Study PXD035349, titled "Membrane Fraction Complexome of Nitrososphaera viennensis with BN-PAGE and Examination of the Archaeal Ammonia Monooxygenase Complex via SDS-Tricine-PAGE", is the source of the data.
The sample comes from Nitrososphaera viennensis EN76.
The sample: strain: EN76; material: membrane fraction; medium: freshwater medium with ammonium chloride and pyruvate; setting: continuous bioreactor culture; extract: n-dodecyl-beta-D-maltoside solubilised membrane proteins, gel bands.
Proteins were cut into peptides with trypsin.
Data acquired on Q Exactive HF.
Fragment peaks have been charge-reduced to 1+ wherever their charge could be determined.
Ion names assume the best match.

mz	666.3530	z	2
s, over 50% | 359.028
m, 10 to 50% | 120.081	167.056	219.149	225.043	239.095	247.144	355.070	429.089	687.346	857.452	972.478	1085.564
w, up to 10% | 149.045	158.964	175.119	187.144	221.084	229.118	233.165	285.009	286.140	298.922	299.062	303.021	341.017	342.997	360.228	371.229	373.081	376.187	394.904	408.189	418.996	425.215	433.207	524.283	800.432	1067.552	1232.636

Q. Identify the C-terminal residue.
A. R, arginine.

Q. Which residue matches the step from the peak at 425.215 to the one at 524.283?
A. A residue mass of 99.068, that of valine (V), matches the observed gap of 99.068.

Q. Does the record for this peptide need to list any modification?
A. No, nothing to report.

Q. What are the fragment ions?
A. [(175.119, "y1"), (425.215, "y3"), (524.283, "y4"), (687.346, "y5"), (800.432, "y6"), (857.452, "y7"), (972.478, "y8"), (1085.564, "y9"), (1232.636, "y10"), (247.144, "b2"), (360.228, "b3"), (408.189, "y3-17"), (1067.552, "y9-18"), (219.149, "a2"), (229.118, "int LD"), (286.140, "int LDG"), (376.187, "int FLD"), (433.207, "int FLDG"), (120.081, "F immonium")]

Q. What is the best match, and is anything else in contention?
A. VFLDGLYVYSR (confident)

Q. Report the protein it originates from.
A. Large ribosomal subunit protein uL6 (rpl6p, A0A060HGG4), residues 173 to 183.

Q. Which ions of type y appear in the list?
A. y1, y3, y4, y5, y6, y7, y8, y9 and y10.